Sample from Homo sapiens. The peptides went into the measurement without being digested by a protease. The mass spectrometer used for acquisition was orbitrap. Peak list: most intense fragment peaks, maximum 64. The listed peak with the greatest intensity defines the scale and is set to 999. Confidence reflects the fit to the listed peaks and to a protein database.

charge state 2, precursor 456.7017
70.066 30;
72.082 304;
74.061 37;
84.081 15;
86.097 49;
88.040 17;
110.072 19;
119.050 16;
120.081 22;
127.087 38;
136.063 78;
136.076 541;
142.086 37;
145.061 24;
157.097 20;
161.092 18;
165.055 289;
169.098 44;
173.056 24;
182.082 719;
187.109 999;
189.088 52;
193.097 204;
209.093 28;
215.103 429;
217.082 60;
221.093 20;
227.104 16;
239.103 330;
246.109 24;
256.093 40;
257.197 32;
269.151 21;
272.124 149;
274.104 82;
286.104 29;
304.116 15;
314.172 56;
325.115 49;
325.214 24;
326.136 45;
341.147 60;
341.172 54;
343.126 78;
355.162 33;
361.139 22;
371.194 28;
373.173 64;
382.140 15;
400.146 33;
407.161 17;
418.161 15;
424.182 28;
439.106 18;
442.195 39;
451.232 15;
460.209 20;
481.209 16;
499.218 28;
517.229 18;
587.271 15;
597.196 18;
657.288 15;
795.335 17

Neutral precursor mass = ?
Neutral mass = 2 × (m/z − 1.00728) = 911.389 Da.

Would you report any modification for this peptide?
No modification to report.

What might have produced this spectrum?
  DVVGDTSGY	very high

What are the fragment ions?
- 187.109: a2
- 182.082: y1
- 136.076: immonium Y
- 215.103: b2
- 239.103: y2
- 72.082: immonium V
- 272.124: int(VGD)
- 274.104: int(GDT)
- 373.173: int(VGDT)
- 217.082: int(DT)
- 314.172: b3
- 189.088: int(TS)
- 326.136: y3
- 256.093: int(GDT-H2O)
- 74.061: immonium T
- 286.104: int(DTS-H2O)
- 371.194: b4
- 145.061: int(SG)
- 173.056: int(GD)
- 246.109: int(TSG)
- 361.139: int(GDTS)
- 221.093: y2-H2O
- 157.097: int(VG)
- 161.092: int(TS-CO)
- 88.040: a1
- 587.271: b6
- 304.116: int(DTS)